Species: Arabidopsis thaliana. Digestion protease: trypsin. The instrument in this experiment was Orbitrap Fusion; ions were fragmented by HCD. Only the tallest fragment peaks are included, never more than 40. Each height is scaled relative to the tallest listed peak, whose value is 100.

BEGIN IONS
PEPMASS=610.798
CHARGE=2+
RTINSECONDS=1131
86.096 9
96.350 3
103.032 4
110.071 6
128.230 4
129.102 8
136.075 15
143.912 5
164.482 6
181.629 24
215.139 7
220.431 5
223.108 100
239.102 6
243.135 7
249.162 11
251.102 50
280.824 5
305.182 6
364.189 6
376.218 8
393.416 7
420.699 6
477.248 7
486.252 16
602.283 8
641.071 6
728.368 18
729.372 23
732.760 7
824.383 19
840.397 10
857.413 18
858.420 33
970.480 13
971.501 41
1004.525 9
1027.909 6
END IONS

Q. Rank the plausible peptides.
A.
- SYLETNHATGK (0.99)

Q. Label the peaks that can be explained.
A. 223.108 [a_2], 251.102 [b_2], 857.413 [y_8], 728.368 [y_7], 136.075 [Y immonium], 970.480 [y_9], 840.397 [y_8-NH3], 86.096 [L/I immonium], 602.283 [p-NH3++], 129.102 [y_1-H2O], 376.218 [y_4], 243.135 [internal LE], 215.139 [internal LE-CO], 420.699 [y_8-NH3++], 364.189 [b_3], 110.071 [H immonium], 305.182 [y_3]

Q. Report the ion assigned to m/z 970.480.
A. m/z 970.480 corresponds to y_9, i.e. the last 9 residues (LETNHATGK), charge 1+.

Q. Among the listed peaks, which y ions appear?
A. y3, y4, y7, y8 and y9.

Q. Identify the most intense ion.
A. The ion at m/z 223.108 is a_2, corresponding to the first 2 residues (SY), charge 1+, minus CO.